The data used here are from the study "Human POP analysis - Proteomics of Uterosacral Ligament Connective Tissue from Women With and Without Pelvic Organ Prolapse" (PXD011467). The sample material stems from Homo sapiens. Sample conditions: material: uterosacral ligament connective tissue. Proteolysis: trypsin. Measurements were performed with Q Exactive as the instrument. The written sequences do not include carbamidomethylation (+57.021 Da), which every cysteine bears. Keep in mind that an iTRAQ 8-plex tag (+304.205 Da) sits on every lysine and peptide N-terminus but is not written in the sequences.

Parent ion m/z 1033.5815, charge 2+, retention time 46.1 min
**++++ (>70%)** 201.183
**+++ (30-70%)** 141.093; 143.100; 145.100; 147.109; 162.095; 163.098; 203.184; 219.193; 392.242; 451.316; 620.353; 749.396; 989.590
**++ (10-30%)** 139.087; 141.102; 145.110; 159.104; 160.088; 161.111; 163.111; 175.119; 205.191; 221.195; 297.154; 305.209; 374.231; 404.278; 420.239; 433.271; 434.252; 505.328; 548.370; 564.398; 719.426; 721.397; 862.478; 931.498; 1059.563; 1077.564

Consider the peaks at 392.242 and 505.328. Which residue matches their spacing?
A difference of 113.086 is observed; it matches leucine or isoleucine (L/I), residue mass 113.084.

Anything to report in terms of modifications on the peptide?
None.

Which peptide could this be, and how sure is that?
SLDEISQPAQELK
Probability: 99%

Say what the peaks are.
451.316 = y1, 620.353 = b3, 749.396 = b4, 392.242 = b1, 989.590 = y6, 305.209 = tag ion, 1077.564 = b7, 862.478 = b5, 564.398 = y2, 1059.563 = b7-18, 931.498 = b6-18, 505.328 = b2, 721.397 = a4, 297.154 = int(QPA)